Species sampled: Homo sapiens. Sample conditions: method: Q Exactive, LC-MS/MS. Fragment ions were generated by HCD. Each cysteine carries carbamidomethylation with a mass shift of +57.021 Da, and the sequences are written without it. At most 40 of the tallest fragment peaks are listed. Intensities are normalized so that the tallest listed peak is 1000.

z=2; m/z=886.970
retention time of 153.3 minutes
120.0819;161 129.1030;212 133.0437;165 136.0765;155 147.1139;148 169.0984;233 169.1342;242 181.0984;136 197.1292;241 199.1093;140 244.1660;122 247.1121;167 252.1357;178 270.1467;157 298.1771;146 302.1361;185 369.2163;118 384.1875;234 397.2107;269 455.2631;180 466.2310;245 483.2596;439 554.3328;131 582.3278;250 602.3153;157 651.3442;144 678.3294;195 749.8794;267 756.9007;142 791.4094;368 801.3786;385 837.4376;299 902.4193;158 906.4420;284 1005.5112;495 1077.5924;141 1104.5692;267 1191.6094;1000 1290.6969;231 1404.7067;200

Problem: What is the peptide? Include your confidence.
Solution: VPTANVSVVDLTCRLE
Chance of being right: 0.99

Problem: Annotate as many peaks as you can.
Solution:
imm. C(cam)	133.0437
a2+	169.1342
internal PT-H2O	181.0984
b2+	197.1292
internal PT	199.1093
internal PTA-H2O	252.1357
internal PTA	270.1467
b3+	298.1771
b4+	369.2163
internal PTAN	384.1875
a5+	455.2631
b5-NH3+	466.2310
b5+	483.2596
a6+	554.3328
b6+	582.3278
b7-H2O+	651.3442
y5+	678.3294
b14++	756.9007
y6+	791.4094
y15++	837.4376
y7+	906.4420
y8+	1005.5112
b11-H2O+	1077.5924
y9+	1104.5692
y10+	1191.6094
y11+	1290.6969
y12+	1404.7067

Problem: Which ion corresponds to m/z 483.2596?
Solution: The annotation at m/z 483.2596 is b5+, which stands for the first 5 residues (VPTAN), charge 1+.

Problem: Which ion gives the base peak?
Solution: The annotation at m/z 1191.6094 is y10+, which stands for the last 10 residues (SVVDLTCRLE), charge 1+.

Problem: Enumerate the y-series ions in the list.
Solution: y5, y6, y7, y8, y9, y10, y11, y12 and y15.

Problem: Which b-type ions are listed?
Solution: b2, b3, b4, b5, b6 and b14.